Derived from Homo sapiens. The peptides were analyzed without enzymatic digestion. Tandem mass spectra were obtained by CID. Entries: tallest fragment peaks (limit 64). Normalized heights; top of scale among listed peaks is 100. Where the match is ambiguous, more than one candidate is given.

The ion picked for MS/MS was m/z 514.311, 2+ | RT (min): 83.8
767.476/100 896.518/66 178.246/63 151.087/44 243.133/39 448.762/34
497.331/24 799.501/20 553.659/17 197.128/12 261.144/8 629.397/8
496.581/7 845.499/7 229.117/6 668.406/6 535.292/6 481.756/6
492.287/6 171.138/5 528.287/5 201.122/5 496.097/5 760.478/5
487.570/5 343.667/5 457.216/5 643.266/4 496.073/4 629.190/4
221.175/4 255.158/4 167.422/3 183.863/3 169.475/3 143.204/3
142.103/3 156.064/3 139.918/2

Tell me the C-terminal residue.
Leucine or isoleucine, written L/I.

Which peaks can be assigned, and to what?
261.144 is y2; 629.397 is y5; 799.501 is y7; 229.117 is b2; 668.406 is b6; 767.476 is b7; 896.518 is b8; 448.762 is b8^2; 243.133 is y2-H2O; 201.122 is a2

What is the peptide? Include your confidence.
DLGLRIVEI
Confidence: almost certain, 99%
Other contenders: none close

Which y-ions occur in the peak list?
y2, y5 and y7.